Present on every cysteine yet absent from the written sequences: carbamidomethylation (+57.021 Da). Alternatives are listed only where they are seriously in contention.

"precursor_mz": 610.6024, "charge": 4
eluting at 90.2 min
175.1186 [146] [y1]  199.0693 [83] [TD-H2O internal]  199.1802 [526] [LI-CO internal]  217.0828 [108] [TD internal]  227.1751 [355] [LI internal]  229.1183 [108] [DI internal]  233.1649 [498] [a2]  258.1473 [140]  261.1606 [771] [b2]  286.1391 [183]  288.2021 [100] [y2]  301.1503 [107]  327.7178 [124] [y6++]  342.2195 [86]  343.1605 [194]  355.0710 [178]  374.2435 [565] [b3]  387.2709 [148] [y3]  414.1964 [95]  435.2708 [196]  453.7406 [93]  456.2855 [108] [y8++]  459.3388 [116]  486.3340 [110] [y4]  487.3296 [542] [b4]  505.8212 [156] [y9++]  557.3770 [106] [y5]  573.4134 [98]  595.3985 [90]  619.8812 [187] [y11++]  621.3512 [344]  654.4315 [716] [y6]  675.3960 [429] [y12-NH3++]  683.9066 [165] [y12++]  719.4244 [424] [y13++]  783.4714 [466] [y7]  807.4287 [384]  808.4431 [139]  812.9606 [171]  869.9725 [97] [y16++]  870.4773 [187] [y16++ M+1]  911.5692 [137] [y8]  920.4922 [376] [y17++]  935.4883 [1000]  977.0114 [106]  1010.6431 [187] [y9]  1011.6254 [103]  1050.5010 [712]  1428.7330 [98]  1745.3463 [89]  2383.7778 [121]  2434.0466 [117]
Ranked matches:
  FLILITDGEAQDIVKEPAVVLR - very high, 99%
Modified residues: none; Bond coverage: 17 of 21; Source protein: Collagen alpha-6(VI) chain (COL6A6, A6NMZ7); Neutral mass: 2438.380 Da; Residues whose order the peaks leave open: F1-L2, D7-E9, D12-I13

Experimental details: The material is from Homo sapiens. The sample: material: lung tissue; clinical group: adjacent non-malignant lung tissue; method: nanoLC-MS/MS, Q Exactive Plus, data-dependent, label-free. Digestion of the proteins employed trypsin. The spectra were recorded with HCD fragmentation.